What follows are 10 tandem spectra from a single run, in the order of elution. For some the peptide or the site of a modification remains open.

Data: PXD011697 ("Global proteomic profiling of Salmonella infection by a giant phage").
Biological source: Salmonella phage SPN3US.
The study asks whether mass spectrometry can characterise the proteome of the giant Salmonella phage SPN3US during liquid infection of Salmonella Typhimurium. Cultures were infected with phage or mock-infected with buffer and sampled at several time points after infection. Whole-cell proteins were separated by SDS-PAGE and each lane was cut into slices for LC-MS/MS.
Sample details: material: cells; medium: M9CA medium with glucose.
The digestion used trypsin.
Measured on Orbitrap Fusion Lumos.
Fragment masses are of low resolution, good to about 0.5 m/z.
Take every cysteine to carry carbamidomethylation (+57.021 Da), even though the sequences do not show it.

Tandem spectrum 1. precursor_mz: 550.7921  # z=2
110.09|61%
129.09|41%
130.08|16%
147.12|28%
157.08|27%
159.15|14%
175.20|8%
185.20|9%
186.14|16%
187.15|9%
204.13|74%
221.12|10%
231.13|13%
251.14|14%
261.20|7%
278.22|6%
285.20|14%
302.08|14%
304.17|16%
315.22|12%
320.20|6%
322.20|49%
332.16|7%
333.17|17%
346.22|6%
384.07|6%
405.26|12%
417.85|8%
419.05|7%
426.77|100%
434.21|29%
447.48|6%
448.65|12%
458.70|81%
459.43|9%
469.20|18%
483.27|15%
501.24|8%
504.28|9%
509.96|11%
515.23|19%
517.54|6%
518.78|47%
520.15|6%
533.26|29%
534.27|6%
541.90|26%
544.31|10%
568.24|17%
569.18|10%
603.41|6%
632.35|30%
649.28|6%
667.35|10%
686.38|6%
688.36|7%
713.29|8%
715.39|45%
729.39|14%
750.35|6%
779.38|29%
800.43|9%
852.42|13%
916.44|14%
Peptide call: ALHM(+15.99)VVTEGK
ID confidence: near certain, 99%
Molecular formula: C47H81N13O15S; Mass error: +0.1 ppm; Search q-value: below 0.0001
Ions assigned: 110.09 [immonium H]; 129.09 [y1-H2O]; 147.12 [y1]; 157.08 [a2]; 185.20 [b2]; 186.14 [y2-H2O]; 204.13 [y2]; 304.17 [b3-H2O]; 322.20 [b3]; 333.17 [y3]; 434.21 [y4]; 458.70 [y8++]; 469.20 [b4]; 515.23 [y5-H2O or y9++]; 533.26 [y5]; 534.27 [y5 M+1]; 541.90 [p-H2O++]; 568.24 [b5]; 632.35 [y6]; 649.28 [b6-H2O]; 667.35 [b6]; 750.35 [b7-H2O]; 779.38 [y7]; 916.44 [y8]

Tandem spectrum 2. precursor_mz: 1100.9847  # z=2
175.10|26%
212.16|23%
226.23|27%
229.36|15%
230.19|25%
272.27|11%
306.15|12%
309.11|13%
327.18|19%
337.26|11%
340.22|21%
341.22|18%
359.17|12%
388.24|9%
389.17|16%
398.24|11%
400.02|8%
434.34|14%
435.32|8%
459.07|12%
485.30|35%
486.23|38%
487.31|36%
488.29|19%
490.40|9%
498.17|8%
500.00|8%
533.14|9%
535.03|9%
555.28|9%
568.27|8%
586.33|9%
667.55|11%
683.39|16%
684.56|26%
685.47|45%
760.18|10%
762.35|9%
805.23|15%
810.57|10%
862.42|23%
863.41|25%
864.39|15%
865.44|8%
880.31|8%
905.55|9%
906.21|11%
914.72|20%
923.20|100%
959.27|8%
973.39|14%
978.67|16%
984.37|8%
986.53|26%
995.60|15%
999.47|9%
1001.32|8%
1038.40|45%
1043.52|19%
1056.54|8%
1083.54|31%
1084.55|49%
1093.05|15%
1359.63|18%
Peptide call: AGTQPQTCPTCHGSGQVQMR
ID confidence: very likely, 90%
Molecular formula: C86H141N31O31S3; Mass error: -1.1 ppm; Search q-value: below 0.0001
Ions assigned: 175.10 [y1]; 212.16 [b3-H2O]; 230.19 [b3]; 306.15 [y2]; 340.22 [b4-H2O]; 434.34 [y3]; 533.14 [y4]; 555.28 [a6]; 684.56 [b7]; 805.23 [y7]; 862.42 [y8]; 986.53 [y17++]; 999.47 [y9]; 1056.54 [y19-H2O++]

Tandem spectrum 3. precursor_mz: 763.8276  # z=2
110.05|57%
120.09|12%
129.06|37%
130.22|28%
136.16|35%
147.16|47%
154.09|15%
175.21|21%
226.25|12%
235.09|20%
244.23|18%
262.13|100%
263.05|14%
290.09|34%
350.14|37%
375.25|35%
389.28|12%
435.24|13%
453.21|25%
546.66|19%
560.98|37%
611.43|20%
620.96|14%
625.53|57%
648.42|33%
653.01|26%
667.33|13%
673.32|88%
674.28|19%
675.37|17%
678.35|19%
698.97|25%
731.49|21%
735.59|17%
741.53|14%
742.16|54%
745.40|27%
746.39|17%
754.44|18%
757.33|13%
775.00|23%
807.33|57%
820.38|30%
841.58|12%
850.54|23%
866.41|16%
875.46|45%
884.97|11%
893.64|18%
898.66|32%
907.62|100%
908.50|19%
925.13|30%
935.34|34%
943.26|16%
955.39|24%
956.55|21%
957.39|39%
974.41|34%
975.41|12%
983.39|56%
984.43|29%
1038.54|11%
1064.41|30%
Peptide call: SM(+15.99)DLEQECETLR
ID confidence: very likely, 90%
Molecular formula: C59H99N17O26S2; Mass error: +1.2 ppm; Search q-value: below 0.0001
Ions assigned: 175.21 [y1]; 235.09 [b2]; 350.14 [b3]; 389.28 [y3]; 435.24 [a4]; 678.35 [y5]; 807.33 [y6]; 935.34 [y7]; 1064.41 [y8]

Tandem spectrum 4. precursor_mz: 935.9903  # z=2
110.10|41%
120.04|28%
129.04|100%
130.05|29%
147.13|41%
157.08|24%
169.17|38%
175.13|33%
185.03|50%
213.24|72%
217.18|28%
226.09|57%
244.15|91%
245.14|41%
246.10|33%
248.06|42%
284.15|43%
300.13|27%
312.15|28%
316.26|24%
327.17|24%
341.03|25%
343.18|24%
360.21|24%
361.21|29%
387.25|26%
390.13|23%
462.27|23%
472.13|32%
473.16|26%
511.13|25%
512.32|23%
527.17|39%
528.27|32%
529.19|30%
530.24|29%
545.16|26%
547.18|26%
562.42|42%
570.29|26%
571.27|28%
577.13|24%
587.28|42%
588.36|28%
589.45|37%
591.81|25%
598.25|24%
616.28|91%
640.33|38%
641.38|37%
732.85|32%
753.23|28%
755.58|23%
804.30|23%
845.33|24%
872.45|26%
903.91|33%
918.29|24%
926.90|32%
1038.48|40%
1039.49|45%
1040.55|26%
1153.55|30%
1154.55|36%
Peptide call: VLAEGNADEKLDPASLTK
ID confidence: very likely, 90%
Molecular formula: C80H135N21O30; Mass error: -1.2 ppm; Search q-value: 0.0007
Ions assigned: 129.04 [y1-H2O]; 147.13 [y1]; 185.03 [a2]; 213.24 [b2]; 248.06 [y2]; 284.15 [b3]; 343.18 [y3-H2O]; 361.21 [y3]; 598.25 [y6-H2O]; 616.28 [y6]; 753.23 [b8-NH3]; 926.90 [p-H2O++]

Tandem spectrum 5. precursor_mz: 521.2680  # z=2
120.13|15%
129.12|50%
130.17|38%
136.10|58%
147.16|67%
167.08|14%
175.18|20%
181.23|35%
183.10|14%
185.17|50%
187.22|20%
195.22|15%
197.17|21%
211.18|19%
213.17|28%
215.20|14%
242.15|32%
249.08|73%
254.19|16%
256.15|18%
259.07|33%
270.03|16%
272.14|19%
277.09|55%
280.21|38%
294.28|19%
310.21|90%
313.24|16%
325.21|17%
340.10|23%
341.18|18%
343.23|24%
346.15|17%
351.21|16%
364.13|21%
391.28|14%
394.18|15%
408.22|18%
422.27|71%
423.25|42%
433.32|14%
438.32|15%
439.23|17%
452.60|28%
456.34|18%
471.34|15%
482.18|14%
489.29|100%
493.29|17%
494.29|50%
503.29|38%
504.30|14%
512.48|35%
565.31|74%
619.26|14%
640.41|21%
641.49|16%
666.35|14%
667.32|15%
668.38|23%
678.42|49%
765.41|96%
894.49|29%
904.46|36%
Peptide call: M(+15.99)ESLAALYK
ID confidence: near certain, 99%
Molecular formula: C46H76N10O15S; Mass error: +0.2 ppm; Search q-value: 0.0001
Ions assigned: 120.13 [a1]; 129.12 [y1-H2O]; 136.10 [immonium Y]; 147.16 [y1]; 249.08 [a2]; 259.07 [b2-H2O]; 277.09 [b2]; 310.21 [y2]; 346.15 [b3-H2O]; 364.13 [b3]; 494.29 [y4]; 512.48 [p-H2O++]; 565.31 [y5]; 619.26 [b6]; 678.42 [y6]; 765.41 [y7]; 894.49 [y8]

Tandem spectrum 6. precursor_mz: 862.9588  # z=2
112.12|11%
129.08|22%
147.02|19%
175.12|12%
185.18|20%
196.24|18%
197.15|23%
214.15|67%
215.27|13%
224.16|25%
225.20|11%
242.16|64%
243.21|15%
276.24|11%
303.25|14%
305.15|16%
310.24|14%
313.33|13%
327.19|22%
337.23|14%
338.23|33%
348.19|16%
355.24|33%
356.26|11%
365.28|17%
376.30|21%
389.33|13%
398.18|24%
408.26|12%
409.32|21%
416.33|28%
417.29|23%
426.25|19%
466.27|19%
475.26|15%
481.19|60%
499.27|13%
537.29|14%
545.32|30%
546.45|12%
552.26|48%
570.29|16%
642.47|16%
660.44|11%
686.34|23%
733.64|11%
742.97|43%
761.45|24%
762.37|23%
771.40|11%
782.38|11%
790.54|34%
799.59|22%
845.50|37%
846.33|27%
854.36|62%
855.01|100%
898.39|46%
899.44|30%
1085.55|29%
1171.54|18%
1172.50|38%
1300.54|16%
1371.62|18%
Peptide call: QLIAQSWHTDEIRK
ID confidence: near certain, 99%
Molecular formula: C76H121N23O23; Mass error: +1.4 ppm; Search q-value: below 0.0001
Ions assigned: 129.08 [y1-H2O]; 147.02 [y1]; 214.15 [a2]; 224.16 [b2-H2O]; 242.16 [b2]; 303.25 [y2]; 327.19 [a3]; 337.23 [b3-H2O]; 338.23 [b3-NH3]; 355.24 [b3]; 356.26 [b3 M+1]; 408.26 [b4-H2O]; 409.32 [b4-NH3]; 416.33 [y3]; 426.25 [b4]; 537.29 [b5-NH3]; 545.32 [y4]; 546.45 [y4 M+1]; 660.44 [y5]; 761.45 [y6]; 854.36 [p-H2O++]; 898.39 [y7]; 899.44 [y7 M+1]; 1171.54 [y9]

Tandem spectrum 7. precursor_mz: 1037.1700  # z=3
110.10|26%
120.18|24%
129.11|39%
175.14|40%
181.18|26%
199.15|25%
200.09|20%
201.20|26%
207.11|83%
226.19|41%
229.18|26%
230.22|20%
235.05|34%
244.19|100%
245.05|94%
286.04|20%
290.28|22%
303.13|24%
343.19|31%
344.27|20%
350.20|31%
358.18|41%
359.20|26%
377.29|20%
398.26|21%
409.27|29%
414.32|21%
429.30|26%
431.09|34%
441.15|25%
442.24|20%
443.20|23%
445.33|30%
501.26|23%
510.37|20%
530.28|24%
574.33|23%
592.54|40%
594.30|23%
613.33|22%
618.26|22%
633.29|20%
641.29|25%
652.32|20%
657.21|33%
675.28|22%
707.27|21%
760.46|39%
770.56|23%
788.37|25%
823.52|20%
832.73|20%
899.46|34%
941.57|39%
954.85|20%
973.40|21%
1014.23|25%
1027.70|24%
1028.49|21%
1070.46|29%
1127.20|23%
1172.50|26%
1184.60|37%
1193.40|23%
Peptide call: SFDPM(+15.99)ISETLVEVM(+15.99)NAEGPQLHTHAVPK
ID confidence: very likely, 90%
Molecular formula: C135H213N35O45S2; Mass error: -0.5 ppm; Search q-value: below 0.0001
Ions assigned: 110.10 [immonium H]; 120.18 [immonium F]; 129.11 [y1-H2O]; 207.11 [a2]; 226.19 [y2-H2O]; 235.05 [b2]; 244.19 [y2]; 343.19 [y3]; 350.20 [b3]; 414.32 [y4]; 594.30 [b5]; 652.32 [y6]; 707.27 [b6]; 823.52 [y15++]; 1184.60 [y11]

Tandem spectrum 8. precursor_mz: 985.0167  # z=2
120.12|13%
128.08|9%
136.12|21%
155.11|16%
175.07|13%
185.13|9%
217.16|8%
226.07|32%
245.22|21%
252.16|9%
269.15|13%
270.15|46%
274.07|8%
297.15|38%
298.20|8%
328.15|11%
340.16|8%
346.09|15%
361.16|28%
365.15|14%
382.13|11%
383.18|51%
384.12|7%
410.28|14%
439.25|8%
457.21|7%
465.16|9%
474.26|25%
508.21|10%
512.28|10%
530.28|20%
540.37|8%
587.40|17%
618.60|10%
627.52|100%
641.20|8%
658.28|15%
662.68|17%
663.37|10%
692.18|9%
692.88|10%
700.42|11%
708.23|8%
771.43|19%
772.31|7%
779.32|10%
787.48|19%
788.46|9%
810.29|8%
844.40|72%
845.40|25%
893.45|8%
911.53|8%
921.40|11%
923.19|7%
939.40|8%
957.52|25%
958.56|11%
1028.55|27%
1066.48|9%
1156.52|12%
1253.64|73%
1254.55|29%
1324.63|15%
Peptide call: SSDGRFYQASGLKGGGLIR
ID confidence: likely, 80%
Ions assigned: 120.12 [immonium F]; 136.12 [immonium Y]; 175.07 [b2 or y1]; 270.15 [y2-H2O]; 383.18 [y3-H2O]; 384.12 [y3-H2O M+1]; 700.42 [y7]; 923.19 [b8-H2O]; 939.40 [y10-H2O]; 957.52 [y10]; 958.56 [y10 M+1]; 1028.55 [y11]; 1156.52 [b11]

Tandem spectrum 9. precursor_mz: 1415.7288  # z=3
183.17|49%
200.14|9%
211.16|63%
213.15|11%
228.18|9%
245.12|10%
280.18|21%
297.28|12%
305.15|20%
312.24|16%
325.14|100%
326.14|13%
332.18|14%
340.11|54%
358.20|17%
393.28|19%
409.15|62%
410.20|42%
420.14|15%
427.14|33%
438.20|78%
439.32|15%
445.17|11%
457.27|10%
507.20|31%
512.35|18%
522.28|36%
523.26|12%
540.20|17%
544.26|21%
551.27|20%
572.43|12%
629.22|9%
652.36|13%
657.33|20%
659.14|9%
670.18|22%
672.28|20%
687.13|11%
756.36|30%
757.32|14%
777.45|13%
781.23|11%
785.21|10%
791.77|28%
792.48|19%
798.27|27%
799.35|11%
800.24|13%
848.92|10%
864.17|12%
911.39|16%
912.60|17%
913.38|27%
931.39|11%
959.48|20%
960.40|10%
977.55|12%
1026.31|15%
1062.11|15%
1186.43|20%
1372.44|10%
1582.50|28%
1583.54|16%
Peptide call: LVSPFLVDDNGTTLTLPINIPLESIPLWCDIQYSDGTK
ID confidence: very likely, 90%
Molecular formula: C193H302N44O61S; Mass error: +1.0 ppm; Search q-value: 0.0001; Protein: Putative virion structural protein 26 (SPN3US_0259, G5DF02); Species: Salmonella phage
Ions assigned: 213.15 [b2]; 305.15 [y3]; 420.14 [y4]; 507.20 [y5]; 544.26 [b5]; 657.33 [b6]; 670.18 [y6]; 756.36 [b7]; 757.32 [b7 M+1]; 781.23 [y7-NH3]; 791.77 [y13++]; 798.27 [y7]; 799.35 [y7 M+1]; 911.39 [y8]; 1026.31 [y9]; 1186.43 [y10]; 1372.44 [y11]; 1582.50 [y13]; 1583.54 [y13 M+1]

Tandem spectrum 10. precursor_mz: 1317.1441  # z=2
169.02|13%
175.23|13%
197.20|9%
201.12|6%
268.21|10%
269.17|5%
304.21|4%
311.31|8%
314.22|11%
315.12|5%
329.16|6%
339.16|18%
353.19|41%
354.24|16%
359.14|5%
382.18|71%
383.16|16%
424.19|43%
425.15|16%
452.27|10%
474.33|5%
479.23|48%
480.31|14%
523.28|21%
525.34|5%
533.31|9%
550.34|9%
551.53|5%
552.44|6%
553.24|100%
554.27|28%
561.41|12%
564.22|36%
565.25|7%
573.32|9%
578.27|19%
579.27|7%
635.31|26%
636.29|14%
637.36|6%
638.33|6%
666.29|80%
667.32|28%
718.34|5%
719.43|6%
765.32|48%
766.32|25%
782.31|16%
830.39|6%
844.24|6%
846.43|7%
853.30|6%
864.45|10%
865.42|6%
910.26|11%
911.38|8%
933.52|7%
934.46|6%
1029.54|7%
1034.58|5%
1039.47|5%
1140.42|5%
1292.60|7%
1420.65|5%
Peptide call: (-17.03)-QLQAEIVVSLVDSQTEGAM(+15.99)APYER
ID confidence: near certain, 99%
Molecular formula: C113H181N29O41S; Mass error: +1.7 ppm; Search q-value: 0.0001; Protein: Uncharacterized protein (SPN3US_0022, G5DEB5); Species: Salmonella phage
Ions assigned: 175.23 [y1]; 197.20 [a2]; 304.21 [y2]; 353.19 [b3]; 424.19 [b4]; 425.15 [b4 M+1]; 525.34 [a5]; 553.24 [b5]; 554.27 [b5 M+1]; 564.22 [y4]; 565.25 [y4 M+1]; 635.31 [y5]; 636.29 [y5 M+1]; 638.33 [a6]; 666.29 [b6]; 667.32 [b6 M+1]; 765.32 [b7]; 766.32 [b7 M+1]; 782.31 [y6]; 846.43 [b8-H2O]; 853.30 [y7]; 864.45 [b8]; 865.42 [b8 M+1]; 910.26 [y8]; 911.38 [y8 M+1]; 933.52 [b9-H2O]; 1039.47 [y9]; 1140.42 [y10]